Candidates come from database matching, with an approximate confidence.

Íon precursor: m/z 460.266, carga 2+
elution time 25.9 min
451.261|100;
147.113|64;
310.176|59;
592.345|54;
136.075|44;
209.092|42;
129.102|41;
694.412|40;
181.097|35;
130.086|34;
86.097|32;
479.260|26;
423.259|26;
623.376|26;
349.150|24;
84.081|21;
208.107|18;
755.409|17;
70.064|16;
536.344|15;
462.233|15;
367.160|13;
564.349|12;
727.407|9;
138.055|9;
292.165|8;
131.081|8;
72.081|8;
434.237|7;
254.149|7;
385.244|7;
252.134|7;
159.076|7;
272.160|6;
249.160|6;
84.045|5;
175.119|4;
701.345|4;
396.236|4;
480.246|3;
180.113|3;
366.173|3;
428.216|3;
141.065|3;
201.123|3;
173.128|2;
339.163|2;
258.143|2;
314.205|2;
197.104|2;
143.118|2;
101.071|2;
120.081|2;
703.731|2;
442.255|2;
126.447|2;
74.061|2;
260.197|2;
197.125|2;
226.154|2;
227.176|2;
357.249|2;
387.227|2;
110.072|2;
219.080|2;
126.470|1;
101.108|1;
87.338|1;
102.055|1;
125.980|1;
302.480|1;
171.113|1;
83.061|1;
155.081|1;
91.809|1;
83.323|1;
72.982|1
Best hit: QPASLLYK, confident, 99%
Mods: none
Molecular formula: C43H70N10O12
Bond coverage: 7 of 7
Protein: Uncharacterized protein (SMACR_03665, A0A8S8ZZV3)
Protein positions: 1210-1217
Observed mass: 918.517 Da
Interpreted peaks:
immonium P	70.06
immonium Q-NH3	84.05
immonium K-NH3	84.08
immonium L/I	86.10
a1	101.07
immonium K	101.11
y1-H2O	129.10
y1-NH3	130.09
AS-CO internal	131.08
immonium Y	136.08
AS-H2O internal	141.07
y1	147.11
AS internal	159.08
SL-CO internal	173.13
SL internal	201.12
b2-H2O	208.11
b2-NH3	209.09
LL internal	227.18
ASL-H2O internal	254.15
ASL internal	272.16
y2-H2O	292.17
y2	310.18
SLL internal	314.21
b4-H2O	366.17
b4-NH3	367.16
ASLL internal	385.24
y7-H2O 2+	387.23
y7 2+	396.24
y3	423.26
precursor-H2O 2+	451.26
b5-H2O	479.26
b5-NH3	480.25
y4	536.34
b6-H2O	592.35
y5	623.38
y6	694.41
b7-H2O	755.41

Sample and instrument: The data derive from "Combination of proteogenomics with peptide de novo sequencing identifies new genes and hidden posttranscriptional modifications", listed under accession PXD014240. The material is from Sordaria macrospora. Recorded for this sample: strain: R19027 (wild type); genotype: wild type; genome: PRJNA391581; material: mycelium; time: 7 days; medium: BMM liquid medium; method: trypsin digestion, pH 8. Peptides were produced with trypsin as the protease.